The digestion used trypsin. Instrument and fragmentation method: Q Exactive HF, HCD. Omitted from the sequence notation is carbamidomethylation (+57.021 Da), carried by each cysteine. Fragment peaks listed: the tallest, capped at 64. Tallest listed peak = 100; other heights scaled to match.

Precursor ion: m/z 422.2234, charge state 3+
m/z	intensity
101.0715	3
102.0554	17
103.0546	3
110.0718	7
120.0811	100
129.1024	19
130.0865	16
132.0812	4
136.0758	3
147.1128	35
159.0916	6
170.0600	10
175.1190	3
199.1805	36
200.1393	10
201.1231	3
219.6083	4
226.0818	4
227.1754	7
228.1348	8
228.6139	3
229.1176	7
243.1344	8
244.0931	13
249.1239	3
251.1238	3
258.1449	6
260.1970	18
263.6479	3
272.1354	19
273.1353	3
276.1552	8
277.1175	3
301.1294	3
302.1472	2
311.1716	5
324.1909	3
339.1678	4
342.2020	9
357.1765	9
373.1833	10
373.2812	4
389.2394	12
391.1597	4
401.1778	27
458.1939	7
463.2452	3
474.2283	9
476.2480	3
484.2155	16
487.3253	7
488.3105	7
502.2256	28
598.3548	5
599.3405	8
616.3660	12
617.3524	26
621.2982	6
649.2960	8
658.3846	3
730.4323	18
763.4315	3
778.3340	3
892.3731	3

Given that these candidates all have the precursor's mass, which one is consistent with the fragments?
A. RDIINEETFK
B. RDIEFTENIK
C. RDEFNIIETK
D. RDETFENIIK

Selected: D, RDETFENIIK.

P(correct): 99%
Assigned peaks:
- 102.0554: immonium E
- 120.0811: immonium F
- 129.1024: y1-H2O+
- 130.0865: y1-NH3+
- 147.1128: y1+
- 199.1805: internal II-CO
- 200.1393: internal NI-CO
- 226.0818: internal EN-H2O
- 227.1754: internal II
- 228.1348: internal NI
- 244.0931: internal EN
- 249.1239: internal TF
- 260.1970: y2+
- 272.1354: b2+
- 277.1175: internal FE
- 339.1678: internal ENI-H2O
- 357.1765: internal ENI
- 373.1833: a3+
- 373.2812: y3+
- 391.1597: internal FEN
- 401.1778: b3+
- 474.2283: a4+
- 484.2155: b4-H2O+
- 487.3253: y4+
- 502.2256: b4+
- 598.3548: y5-H2O+
- 599.3405: y5-NH3+
- 616.3660: y5+
- 621.2982: a5+
- 649.2960: b5+
- 763.4315: y6+
- 778.3340: b6+
- 892.3731: b7+